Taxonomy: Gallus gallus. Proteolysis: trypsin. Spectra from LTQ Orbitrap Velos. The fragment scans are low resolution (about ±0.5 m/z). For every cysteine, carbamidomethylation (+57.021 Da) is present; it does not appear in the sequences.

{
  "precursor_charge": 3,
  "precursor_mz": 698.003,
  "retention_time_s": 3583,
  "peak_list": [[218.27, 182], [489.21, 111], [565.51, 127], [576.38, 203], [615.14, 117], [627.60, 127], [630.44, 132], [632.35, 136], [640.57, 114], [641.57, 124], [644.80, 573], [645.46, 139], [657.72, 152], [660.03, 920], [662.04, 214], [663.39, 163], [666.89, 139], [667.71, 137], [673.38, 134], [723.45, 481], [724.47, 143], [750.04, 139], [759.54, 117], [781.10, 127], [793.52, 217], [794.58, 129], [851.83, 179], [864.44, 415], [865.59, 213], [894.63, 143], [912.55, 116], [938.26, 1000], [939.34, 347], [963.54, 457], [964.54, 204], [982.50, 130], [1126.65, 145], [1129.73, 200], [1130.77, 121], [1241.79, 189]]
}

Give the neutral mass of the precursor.
Result 2090.987 Da; calc: (m/z − 1.00728) × 3.

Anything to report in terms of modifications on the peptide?
None to report.

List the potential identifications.
DRGETAYAVYDKFSVGDAK
Match confidence: high, 99%

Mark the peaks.
| m/z | ion |
|---|---|
| 218.27 | y2 |
| 565.51 | y10(2+) |
| 576.38 | y6 |
| 615.14 | y11(2+) |
| 630.44 | b6 |
| 641.57 | y12-H2O(2+) |
| 660.03 | y18(3+) |
| 723.45 | y7 |
| 724.47 | y7 iso1 |
| 750.04 | b13-H2O(2+) |
| 793.52 | b7 or b14-H2O(2+) |
| 864.44 | b8 |
| 865.59 | b8 iso1 |
| 938.26 | b17(2+) |
| 963.54 | b9 |
| 964.54 | b9 iso1 |
| 1126.65 | b10 |
| 1129.73 | y10 |
| 1130.77 | y10 iso1 |
| 1241.79 | b11 |

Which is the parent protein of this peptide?
Tenascin (TNC, P10039), residues 1685 to 1703; the same sequence is also encoded elsewhere (other genes: 3).

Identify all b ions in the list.
b6, b8, b9, b10, b11 and b17.

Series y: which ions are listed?
y2, y6, y7, y10, y11 and y18.